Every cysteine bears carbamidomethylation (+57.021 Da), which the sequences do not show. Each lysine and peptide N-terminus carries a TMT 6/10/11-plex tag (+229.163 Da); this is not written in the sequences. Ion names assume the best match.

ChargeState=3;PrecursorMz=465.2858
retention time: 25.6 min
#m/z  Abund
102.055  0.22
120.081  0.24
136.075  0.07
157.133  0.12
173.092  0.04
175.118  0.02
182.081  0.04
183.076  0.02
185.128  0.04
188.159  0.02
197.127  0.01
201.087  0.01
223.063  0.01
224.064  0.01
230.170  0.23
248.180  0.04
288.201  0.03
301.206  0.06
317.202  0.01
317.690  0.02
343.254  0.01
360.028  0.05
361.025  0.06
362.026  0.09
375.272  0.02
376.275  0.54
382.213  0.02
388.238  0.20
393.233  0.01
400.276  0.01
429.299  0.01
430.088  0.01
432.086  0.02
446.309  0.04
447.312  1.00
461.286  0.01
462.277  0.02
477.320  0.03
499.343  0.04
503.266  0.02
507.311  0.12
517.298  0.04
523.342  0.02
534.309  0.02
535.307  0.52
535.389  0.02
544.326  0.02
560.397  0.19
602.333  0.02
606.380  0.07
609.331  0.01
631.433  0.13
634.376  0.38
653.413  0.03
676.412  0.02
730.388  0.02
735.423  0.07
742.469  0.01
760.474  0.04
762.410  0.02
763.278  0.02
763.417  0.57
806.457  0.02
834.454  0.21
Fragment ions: imm E = 102.055, imm F = 120.081, internal AL-CO = 157.133, internal EA-CO = 173.092, internal EA-H2O = 183.076, internal AL = 185.128, internal EA = 201.087, cleaved tag = 230.170, b1 = 301.206, y1 = 376.275, b2 = 388.238, y2-H2O = 429.299, y2 = 447.312, a3 = 507.311, b3-H2O = 517.298, b3 = 535.307, y3 = 560.397, a4 = 606.380, y4 = 631.433, b4 = 634.376, a5 = 735.423, y5-H2O = 742.469, y5 = 760.474, b5 = 763.417, a6 = 806.457, b6 = 834.454
First choice: ASFVEALAK
Probability correct: 0.99
Alternative assignments: -
Formula: C59[13C]8H110N12[15N]2O17 | Precursor error: -1.9 ppm | Explained intensity: 84% | Backbone bonds with an ion: 8 of 8 | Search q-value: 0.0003 | Measured neutral mass: 1392.836 Da

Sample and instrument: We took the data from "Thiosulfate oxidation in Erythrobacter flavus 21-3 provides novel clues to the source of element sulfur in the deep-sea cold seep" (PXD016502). Origin (species): Qipengyuania flava. The protease here was trypsin. How were the spectra acquired? On Q Exactive Plus, using HCD.